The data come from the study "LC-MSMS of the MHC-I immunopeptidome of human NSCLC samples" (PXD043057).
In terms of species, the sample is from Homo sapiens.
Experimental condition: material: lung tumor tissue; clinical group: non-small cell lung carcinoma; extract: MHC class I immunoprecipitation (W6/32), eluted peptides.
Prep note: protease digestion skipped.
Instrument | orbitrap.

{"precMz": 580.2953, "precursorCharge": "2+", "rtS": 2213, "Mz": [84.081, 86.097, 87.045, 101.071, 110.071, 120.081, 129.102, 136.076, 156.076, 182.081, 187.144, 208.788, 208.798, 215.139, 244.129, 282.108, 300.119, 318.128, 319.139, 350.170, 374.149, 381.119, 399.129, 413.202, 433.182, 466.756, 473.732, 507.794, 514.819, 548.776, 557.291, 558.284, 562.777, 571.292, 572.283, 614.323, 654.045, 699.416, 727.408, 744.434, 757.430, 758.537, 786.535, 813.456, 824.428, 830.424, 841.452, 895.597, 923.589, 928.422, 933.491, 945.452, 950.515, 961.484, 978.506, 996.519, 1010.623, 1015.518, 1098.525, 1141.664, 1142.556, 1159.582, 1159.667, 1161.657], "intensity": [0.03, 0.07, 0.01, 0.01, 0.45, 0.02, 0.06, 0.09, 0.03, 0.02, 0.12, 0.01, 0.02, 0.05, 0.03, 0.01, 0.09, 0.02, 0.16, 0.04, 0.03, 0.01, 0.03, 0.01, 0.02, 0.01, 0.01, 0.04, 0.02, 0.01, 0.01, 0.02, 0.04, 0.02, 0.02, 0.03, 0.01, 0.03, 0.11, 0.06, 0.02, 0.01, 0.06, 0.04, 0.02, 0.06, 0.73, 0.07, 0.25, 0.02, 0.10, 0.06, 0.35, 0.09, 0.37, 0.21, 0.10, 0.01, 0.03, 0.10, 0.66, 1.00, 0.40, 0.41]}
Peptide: TLDRQLNHY 99%
Chemical formula: C50H78N16O16; Theoretical neutral mass: 1158.5782 Da; Error: -1.8 ppm; Explained intensity: 56%; Protein: E3 SUMO-protein ligase NSE2 (NSMCE2, Q96MF7); Location: 70-78; Precursor neutral mass: 1158.576 Da; Order not fixed by the main ion series: T1-L2, R4-Q5
Fragment matches: 1159.582 is parent, 841.452 is b7, 110.071 is immonium H, 978.506 is b8, 950.515 is a8, 319.139 is y2, 187.144 is a2, 727.408 is b6, 136.076 is immonium Y, 961.484 is b8-NH3, 86.097 is immonium L/I, 830.424 is y6, 945.452 is y7, 215.139 is b2, 813.456 is a7, 699.416 is a6, 614.323 is b5, 182.081 is y1, 928.422 is y7-NH3, 433.182 is y3, 571.292 is parent-H2O 2+, 824.428 is b7-NH3, 101.071 is immonium Q